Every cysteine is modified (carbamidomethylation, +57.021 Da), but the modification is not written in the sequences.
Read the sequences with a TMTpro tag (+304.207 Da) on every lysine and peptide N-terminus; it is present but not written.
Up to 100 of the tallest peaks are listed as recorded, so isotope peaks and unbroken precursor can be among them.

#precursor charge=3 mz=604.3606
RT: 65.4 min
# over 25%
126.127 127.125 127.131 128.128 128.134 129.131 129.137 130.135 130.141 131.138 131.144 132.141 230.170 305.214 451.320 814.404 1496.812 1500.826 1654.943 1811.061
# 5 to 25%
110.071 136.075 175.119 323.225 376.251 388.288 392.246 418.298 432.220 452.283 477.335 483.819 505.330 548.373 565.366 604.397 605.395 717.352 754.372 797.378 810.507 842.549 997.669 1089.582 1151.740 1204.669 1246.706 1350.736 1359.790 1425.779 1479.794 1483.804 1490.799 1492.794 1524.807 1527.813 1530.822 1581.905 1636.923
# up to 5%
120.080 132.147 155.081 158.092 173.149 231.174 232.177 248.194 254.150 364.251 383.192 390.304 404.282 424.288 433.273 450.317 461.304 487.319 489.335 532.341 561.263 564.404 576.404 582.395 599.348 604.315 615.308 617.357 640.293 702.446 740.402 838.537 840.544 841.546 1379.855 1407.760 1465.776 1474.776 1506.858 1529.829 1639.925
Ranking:
1. FIKPGVEQER (confidence 0.99)
Calculated mass: 1810.0598 Da | Organism: Mus musculus | Measured neutral mass: 1810.060 Da | Order taken from the database: Q8-E9
Identified fragments: immonium F at 120.08, reporter ion at 126.13, reporter ion at 127.13, reporter ion at 127.13, reporter ion at 128.13, reporter ion at 128.13, reporter ion at 129.13, reporter ion at 129.14, reporter ion at 130.14, reporter ion at 130.14, reporter ion at 131.14, reporter ion at 131.14, reporter ion at 132.14, reporter ion at 132.15, y1-17 at 158.09, y1 at 175.12, whole tag at 305.21, a1 at 424.29, y3 at 432.22, b1 at 452.28, y4 at 561.26, b2 at 565.37, y6 at 717.35, y7-17 at 797.38, y7 at 814.40, b3 at 997.67, b5 at 1151.74, y8 at 1246.71, y9 at 1359.79, b7 at 1379.86, p at 1811.06

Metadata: The sample was obtained from Mus musculus. The sample: material: chondrocytes; extract: total protein (unenriched); fraction: 04. Protein digestion was performed with trypsin. Acquisition was done on Orbitrap Fusion Lumos.